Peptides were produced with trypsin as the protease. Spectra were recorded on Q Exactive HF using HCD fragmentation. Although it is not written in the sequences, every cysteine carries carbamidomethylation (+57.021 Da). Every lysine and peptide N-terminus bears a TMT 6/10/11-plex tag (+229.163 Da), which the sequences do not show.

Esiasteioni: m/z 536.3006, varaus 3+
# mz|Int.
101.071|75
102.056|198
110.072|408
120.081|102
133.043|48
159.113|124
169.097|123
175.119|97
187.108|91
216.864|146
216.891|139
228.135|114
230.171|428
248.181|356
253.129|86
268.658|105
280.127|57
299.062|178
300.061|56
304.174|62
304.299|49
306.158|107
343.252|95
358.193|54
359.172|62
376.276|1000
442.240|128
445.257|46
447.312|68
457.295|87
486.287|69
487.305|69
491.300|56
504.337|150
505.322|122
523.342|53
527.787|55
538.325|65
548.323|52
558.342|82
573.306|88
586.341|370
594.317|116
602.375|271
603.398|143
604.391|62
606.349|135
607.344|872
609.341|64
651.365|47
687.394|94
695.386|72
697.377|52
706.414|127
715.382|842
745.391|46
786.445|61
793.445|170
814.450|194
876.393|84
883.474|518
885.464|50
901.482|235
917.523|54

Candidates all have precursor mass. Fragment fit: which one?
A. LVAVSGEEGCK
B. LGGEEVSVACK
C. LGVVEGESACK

B: LGGEEVSVACK. The number of matched b and y ions is 3 for A, 12 for B and 5 for C.

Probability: 99%
Annotation:
- y1, 376.276
- y2²⁺, 268.658
- y3, 607.344
- y3²⁺, 304.174
- y4, 706.414
- y5, 793.445
- b1, 343.252
- b3, 457.295
- b4, 586.341
- b5, 715.382
- b6, 814.450
- b7, 901.482
- b5-H2O, 697.377
- b7-H2O, 883.474
- a4, 558.342
- int(VS-CO), 159.113
- int(VS-H2O), 169.097
- int(VS), 187.108
- E immonium, 102.056
- C(cam) immonium, 133.043
- tag ion, 230.171